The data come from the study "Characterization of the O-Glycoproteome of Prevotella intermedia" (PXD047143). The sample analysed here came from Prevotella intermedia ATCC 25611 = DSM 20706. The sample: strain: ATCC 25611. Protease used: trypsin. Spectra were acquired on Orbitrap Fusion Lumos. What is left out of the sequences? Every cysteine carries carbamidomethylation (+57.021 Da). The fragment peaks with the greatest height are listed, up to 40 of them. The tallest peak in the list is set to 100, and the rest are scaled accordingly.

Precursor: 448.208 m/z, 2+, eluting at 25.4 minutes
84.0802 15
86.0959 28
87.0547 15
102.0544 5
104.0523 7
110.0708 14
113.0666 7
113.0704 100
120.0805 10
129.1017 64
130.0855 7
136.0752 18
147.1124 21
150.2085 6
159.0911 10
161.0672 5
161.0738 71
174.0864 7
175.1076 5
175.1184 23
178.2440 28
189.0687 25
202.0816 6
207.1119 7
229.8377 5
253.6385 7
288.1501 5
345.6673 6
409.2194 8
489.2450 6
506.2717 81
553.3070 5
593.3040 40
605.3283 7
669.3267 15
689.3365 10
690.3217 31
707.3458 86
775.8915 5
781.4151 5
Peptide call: GMNSPSFR
Probability: 99%
Modifications: none | Monoisotopic mass: 894.4018 Da | Bonds covered: 5 of 7 | Order not fixed by the main ion series: G1-M2, S6-F7
Annotated peaks: 175.1184 -> y1, 409.2194 -> y3, 506.2717 -> y4, 253.6385 -> y4++, 593.3040 -> y5, 707.3458 -> y6, 189.0687 -> b2, 489.2450 -> y4-NH3, 288.1501 -> y5-H2O++, 689.3365 -> y6-H2O, 690.3217 -> y6-NH3, 345.6673 -> y6-NH3++, 161.0738 -> a2, 174.0864 -> internal NS-CO, 202.0816 -> internal NS, 87.0547 -> imm. N, 104.0523 -> imm. M, 120.0805 -> imm. F